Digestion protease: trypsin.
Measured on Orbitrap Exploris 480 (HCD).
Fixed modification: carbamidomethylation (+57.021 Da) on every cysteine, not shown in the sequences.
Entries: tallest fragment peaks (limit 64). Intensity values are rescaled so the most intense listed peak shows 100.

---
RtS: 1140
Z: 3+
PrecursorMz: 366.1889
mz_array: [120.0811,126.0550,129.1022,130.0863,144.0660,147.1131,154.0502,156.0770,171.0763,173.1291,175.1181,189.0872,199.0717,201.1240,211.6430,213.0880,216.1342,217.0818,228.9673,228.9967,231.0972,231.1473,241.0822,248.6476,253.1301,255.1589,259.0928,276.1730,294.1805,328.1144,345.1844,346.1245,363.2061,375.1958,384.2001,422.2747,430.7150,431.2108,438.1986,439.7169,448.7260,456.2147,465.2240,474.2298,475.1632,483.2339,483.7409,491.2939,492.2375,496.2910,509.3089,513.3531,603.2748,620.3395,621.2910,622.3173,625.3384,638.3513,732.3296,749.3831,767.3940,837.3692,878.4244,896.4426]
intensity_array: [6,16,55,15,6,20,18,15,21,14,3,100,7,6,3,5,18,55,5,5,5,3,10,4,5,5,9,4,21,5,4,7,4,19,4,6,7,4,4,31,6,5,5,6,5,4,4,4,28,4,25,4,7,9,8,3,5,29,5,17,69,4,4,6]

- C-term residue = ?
  Lysine, i.e. K.

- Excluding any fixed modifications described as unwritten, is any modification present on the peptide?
  No, nothing to report.

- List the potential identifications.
  ISEEESKFK, probability 99%

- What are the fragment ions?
  Imm-F: 120.0811
y1-H2O: 129.1022
y1-NH3: 130.0863
y1: 147.1131
a2: 173.1291
int SE-CO: 189.0872
int SE-H2O: 199.0717
b2: 201.1240
y3++: 211.6430
int SK: 216.1342
int SE: 217.0818
int EE-CO: 231.0972
int EE-H2O: 241.0822
y4++: 255.1589
int EE: 259.0928
y2-H2O: 276.1730
y2: 294.1805
int SEE-H2O: 328.1144
int SEE: 346.1245
int SKF: 363.2061
y6-H2O++: 375.1958
y6++: 384.2001
y3: 422.2747
y7-H2O++: 439.7169
y7++: 448.7260
y8-H2O++: 483.2339
y4-H2O: 491.2939
y8++: 492.2375
y4: 509.3089
y5-H2O: 620.3395
y5: 638.3513
y6-H2O: 749.3831
y6: 767.3940
y7-H2O: 878.4244
y7: 896.4426

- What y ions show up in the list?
  y1, y2, y3, y4, y5, y6, y7 and y8.

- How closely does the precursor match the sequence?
  The error is +0.1 ppm relative to the theoretical m/z of 366.1889.